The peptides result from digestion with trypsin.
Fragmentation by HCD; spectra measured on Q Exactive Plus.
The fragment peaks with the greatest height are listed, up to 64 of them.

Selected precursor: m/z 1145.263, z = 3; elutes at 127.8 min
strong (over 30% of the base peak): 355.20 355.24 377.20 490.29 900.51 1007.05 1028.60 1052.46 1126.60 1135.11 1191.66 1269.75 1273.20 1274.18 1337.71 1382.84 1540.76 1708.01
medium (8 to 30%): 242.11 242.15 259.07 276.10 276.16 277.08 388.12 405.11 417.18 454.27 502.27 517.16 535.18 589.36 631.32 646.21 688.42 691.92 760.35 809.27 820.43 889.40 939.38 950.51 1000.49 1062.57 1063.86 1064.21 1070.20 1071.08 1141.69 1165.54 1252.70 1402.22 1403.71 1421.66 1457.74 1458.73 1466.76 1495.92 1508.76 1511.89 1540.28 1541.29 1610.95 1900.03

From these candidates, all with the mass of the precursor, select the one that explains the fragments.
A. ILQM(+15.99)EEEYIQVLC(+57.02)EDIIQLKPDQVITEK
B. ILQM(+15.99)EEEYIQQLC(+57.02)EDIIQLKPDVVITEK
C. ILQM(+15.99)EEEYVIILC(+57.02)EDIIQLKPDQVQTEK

Candidate B. Ion matches (b and y): 19 for A, 32 for B and 14 for C.

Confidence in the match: very high
Annotation: [(900.51, "y8"), (1126.60, "y19-NH3(2+)"), (1028.60, "y9"), (1135.11, "y19(2+)"), (355.24, "b3"), (377.20, "y3"), (1191.66, "y20(2+)"), (1052.46, "b8"), (490.29, "y4"), (1540.76, "y25(2+) isotope"), (1269.75, "y11"), (1337.71, "y22(2+)"), (1273.20, "y21(2+)"), (1007.05, "y17(2+)"), (1382.84, "y12"), (1071.08, "y18(2+)"), (1141.69, "y10"), (889.40, "b7"), (950.51, "y16(2+)"), (1402.22, "y23(2+)"), (1165.54, "b9"), (1466.76, "y24(2+)"), (502.27, "b4"), (760.35, "b6"), (242.15, "LQ internal"), (1900.03, "y16"), (589.36, "y5"), (1252.70, "y11-NH3"), (631.32, "b5"), (1495.92, "y13"), (276.10, "QM(+15.99) internal"), (691.92, "y12(2+)"), (1610.95, "y14"), (688.42, "y6"), (454.27, "LKPD internal"), (259.07, "M(+15.99)E-H2O internal"), (277.08, "M(+15.99)E internal"), (1421.66, "b11"), (1062.57, "y18-NH3(2+)"), (1540.28, "y25(2+)"), (535.18, "M(+15.99)EEE internal"), (405.11, "C(+57.02)ED internal"), (1457.74, "y24-H2O(2+)"), (276.16, "y2")]